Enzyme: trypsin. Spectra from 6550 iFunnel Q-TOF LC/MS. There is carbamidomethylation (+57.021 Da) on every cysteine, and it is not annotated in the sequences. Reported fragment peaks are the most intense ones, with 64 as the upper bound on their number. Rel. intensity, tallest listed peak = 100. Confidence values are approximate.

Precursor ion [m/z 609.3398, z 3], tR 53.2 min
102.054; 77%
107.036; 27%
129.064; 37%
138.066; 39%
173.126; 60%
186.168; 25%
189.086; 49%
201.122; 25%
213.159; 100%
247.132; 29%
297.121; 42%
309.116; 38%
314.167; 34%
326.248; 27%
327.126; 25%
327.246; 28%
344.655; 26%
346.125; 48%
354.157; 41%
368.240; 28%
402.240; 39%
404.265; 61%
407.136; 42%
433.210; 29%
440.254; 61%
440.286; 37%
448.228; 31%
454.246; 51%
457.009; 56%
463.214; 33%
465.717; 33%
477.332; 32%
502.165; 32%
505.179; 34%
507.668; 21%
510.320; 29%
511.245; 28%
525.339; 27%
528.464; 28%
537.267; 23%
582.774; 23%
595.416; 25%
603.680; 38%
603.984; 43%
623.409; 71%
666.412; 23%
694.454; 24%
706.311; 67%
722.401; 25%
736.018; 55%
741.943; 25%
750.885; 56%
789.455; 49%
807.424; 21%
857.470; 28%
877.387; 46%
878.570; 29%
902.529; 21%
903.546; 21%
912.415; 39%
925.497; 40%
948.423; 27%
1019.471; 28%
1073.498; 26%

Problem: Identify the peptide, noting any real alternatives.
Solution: LVLPSLLAALEEESWR
Probability: 0.99

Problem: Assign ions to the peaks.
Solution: immonium E (102.05), b2 (213.16), y5-H2O++ (344.66), internal-EES (346.13), y3 (448.23), y7-H2O++ (465.72), b5 (510.32), a6 (595.42), b6 (623.41), y5 (706.31), y13++ (750.89), y14++ (807.42), b9 (878.57), y7 (948.42), y8 (1019.47), y9-NH3 (1073.50)

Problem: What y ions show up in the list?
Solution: y3, y5, y7, y8, y13 and y14.

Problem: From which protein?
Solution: Stalled ribosome sensor GCN1 (GCN1, Q92616), residues 1497 to 1512.

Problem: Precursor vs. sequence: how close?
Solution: -0.5 ppm, based on a calculated m/z of 609.3401.